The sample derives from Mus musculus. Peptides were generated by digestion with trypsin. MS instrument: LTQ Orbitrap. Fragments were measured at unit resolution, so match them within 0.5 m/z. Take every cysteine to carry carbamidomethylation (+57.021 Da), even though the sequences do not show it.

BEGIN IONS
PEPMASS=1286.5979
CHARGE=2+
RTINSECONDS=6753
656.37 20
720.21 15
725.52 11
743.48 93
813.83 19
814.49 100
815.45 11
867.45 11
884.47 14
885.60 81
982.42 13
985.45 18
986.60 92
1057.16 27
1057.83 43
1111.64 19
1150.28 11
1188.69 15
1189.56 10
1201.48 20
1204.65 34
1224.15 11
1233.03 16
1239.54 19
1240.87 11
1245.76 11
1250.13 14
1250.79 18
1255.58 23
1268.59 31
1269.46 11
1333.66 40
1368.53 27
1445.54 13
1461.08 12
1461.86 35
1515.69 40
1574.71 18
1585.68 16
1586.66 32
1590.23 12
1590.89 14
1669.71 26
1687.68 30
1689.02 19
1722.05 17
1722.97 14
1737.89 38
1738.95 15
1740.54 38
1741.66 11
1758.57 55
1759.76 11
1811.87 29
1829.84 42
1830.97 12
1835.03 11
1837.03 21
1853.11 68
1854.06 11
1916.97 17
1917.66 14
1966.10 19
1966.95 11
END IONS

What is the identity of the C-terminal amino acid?
K = lysine.

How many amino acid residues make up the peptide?
Residue count: 23.

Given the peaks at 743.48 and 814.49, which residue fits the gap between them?
The residue matching the gap of 71.01 is alanine (A), residue mass 71.04.

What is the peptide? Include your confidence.
LCYVALDFEQEM[+15.9949]ATAASSSSLEK[+6.0201]
Confidence: 0.99

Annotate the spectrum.
814.49 is y8, 743.48 is y7, 986.60 is y10, 885.60 is y9, 1853.11 is y17, 1057.83 is y11, 1829.84 is b16, 1515.69 is b12, 1333.66 is y13, 1737.89 is y16, 1461.86 is y14, 1204.65 is y12, 1586.66 is b13, 1687.68 is b14, 1811.87 is b16-H2O, 1368.53 is b11, 1669.71 is b14-H2O, 656.37 is y6, 1111.64 is b9, 1966.10 is y18, 1239.54 is b10, 1916.97 is b17, 1738.95 is y16 13C, 720.21 is b6, 1590.89 is y15, 982.42 is b8, 1830.97 is b16 13C, 1966.95 is y18 13C, 867.45 is y9-H2O, 1854.06 is y17 13C, 725.52 is y7-H2O, 815.45 is y8 13C, 1150.28 is y21 2+

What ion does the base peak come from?
Ion: y8. m/z: 814.49. Corresponds to the last 8 residues (ASSSSLEK), charge 1+.